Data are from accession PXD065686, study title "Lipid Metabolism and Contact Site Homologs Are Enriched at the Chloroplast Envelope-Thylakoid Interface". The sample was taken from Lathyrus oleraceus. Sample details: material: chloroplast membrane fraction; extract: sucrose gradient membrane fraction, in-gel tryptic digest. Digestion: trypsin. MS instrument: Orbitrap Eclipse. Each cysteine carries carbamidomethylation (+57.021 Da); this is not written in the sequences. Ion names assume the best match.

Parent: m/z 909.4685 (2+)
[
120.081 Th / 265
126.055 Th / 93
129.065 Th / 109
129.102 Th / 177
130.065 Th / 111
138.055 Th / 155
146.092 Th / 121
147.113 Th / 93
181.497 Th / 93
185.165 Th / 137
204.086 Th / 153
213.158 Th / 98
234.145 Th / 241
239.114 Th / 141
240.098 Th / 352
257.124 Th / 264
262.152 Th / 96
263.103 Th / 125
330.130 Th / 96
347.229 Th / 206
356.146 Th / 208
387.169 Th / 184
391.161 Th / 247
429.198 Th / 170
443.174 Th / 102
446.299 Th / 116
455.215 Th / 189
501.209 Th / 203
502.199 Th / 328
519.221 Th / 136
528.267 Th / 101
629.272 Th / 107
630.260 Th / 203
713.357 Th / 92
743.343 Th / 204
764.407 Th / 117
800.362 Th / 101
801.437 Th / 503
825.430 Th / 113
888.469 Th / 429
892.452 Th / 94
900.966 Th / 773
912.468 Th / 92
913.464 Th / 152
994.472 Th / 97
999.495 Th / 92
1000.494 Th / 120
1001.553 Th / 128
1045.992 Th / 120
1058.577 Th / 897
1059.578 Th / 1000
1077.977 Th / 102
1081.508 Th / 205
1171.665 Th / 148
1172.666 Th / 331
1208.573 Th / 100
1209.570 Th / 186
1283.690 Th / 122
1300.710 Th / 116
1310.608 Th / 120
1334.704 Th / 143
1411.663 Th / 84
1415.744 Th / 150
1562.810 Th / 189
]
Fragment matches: 147.113 -> y1 +K; 234.145 -> y2 +S; 347.229 -> y3 +I; 446.299 -> y4 +V; 801.437 -> y7 +PQ[+0.9840]E; 888.469 -> y8 +S; 1001.553 -> y9 +L; 1058.577 -> y10 +G; 1171.665 -> y11 +I; 257.124 -> b2 +QQ; 519.221 -> b4 +FD; 129.102 -> y1-18; 239.114 -> b2-18; 240.098 -> b2-17; 387.169 -> b3-17; 501.209 -> b4-18; 502.199 -> b4-17; 629.272 -> b5-18; 630.260 -> b5-17; 743.343 -> b6-17; 800.362 -> b7-17; 912.468 -> b8-18; 999.495 -> b9-18; 900.966 -> parent-17(2+); 185.165 -> internal VI-28; 213.158 -> internal VI; 263.103 -> internal FD; 356.146 -> internal PQ[+0.9840]E; 391.161 -> internal QFD; 455.215 -> internal PQ[+0.9840]EV; 120.081 -> imm(F); 1059.578 -> y10+i
Peptide: QQFDQIGLSPQ[+0.9840]EVISK
Estimated confidence: 95%
Modifications: deamidation on Q11; Elemental formula: C80H128N20O28; Share of listed intensity explained: 67%; Cleavages seen: 11 of 15; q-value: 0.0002; Neutral mass: 1816.922 Da; Stretches of unproven order: F3-D4, P10-E12